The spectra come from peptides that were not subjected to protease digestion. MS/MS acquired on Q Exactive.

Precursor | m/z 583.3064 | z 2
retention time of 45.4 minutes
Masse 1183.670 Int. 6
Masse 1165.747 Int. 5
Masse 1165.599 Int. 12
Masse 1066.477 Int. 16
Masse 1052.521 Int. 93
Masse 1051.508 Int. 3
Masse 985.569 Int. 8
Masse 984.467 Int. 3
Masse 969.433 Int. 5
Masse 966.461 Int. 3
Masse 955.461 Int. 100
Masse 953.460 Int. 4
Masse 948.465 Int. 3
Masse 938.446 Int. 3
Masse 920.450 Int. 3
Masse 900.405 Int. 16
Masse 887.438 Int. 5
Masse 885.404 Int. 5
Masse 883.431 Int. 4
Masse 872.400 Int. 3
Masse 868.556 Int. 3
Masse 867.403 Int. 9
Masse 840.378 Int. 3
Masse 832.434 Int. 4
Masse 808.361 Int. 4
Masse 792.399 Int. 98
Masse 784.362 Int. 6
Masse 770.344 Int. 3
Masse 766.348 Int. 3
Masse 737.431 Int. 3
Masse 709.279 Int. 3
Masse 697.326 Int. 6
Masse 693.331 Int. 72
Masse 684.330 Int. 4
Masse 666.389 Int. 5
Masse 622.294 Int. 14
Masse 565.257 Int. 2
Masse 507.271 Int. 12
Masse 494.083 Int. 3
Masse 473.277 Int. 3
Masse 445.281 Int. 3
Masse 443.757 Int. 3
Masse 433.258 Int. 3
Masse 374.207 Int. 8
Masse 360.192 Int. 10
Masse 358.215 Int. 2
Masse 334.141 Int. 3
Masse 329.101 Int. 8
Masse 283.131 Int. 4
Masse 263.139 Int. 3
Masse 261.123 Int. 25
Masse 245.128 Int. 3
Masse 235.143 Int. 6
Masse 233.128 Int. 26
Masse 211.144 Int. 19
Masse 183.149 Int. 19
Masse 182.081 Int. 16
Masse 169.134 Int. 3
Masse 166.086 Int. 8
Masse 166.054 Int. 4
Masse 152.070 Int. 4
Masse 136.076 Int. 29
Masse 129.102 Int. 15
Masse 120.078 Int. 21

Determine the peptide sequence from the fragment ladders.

Precursor m/z 583.3064 at 2+ works out to 1164.598 Da neutral mass.

y ladder from the C-terminus, baseline water + proton = 19.018:
y1 166.086: +147.068 = F
y 507.271: +341.185 = residues not identified by this step
y 622.294: +115.023 = D
y 693.331: +71.037 = A
y 792.399: +99.068 = V
y 955.461: +163.062 = Y
y 1052.521: +97.060 = P
Last y -> MH+ (whole peptide): 113.08 = L/I

The b ions, taken from the N-terminus, build up from a proton (1.007):
b2 211.144: +210.137 = a mass that would fit L/I + P
b3 374.207: +163.063 = Y
b4 473.277: +99.070 = V

These singly charged ions give only part of the sequence: LPYVAD{341.185}F. L is written for L/I.

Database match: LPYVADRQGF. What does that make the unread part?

341.185: RQG, 341.181 by calculation
Its calculated mass is 1164.593 Da, and the precursor gives 1164.598.

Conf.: 0.99
Fragment ions: Y immonium at 136.08; y1 at 166.09; a2 at 183.15; b2 at 211.14; internal-PY-CO at 233.13; internal-YV-CO at 235.14; internal-PY at 261.12; internal-YV at 263.14; y3-NH3 at 334.14; internal-PYV at 360.19; b3 at 374.21; a4 at 445.28; b4 at 473.28; y4 at 507.27; y5 at 622.29; y6 at 693.33; y7 at 792.40; y8 at 955.46; y9 at 1052.52; p at 1165.60
Likely interfering peptide: VPFLHSDSTY [z=2] - y1 at 182.08; y2 at 283.13; y6 at 709.28; b8 at 883.43; y8 at 969.43; y9 at 1066.48